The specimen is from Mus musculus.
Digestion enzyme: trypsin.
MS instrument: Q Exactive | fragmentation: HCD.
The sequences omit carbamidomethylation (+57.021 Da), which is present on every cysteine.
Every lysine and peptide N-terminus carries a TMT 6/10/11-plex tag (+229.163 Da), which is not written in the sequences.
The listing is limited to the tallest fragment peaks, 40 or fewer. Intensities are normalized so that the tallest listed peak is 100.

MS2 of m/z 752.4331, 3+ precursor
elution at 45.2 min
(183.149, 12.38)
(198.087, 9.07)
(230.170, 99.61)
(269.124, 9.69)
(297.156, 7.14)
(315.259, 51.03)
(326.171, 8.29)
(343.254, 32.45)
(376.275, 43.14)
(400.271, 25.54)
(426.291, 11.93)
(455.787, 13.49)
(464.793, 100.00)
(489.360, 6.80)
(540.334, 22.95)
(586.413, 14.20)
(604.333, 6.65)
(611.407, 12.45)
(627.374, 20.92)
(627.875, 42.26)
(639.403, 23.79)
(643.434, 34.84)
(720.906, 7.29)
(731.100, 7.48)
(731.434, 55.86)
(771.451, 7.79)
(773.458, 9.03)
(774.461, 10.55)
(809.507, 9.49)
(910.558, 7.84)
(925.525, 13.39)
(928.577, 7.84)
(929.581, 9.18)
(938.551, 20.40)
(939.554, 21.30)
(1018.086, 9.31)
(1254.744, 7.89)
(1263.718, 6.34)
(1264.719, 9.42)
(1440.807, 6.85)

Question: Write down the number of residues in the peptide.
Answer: Residue count: 16.

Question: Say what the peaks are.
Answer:
230.170,cleaved tag
315.259,a1
326.171,internal-PID
343.254,b1
376.275,y1
400.271,y5^2
426.291,b2-CH4SO
455.787,y6-H2O^2
464.793,y6^2
489.360,y2
540.334,b3-CH4SO
586.413,y3
604.333,b3
627.374,y9^2
639.403,b4-CH4SO
643.434,y4
731.100,parent-CH4SO^3
809.507,b6-CH4SO
928.577,y6
929.581,y6 isotope
938.551,b7-CH4SO
939.554,b7-CH4SO isotope
1263.718,b10-CH4SO
1264.719,b10-CH4SO isotope

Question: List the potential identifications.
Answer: IM(+15.99)NVIGEPIDERGPIK - 99%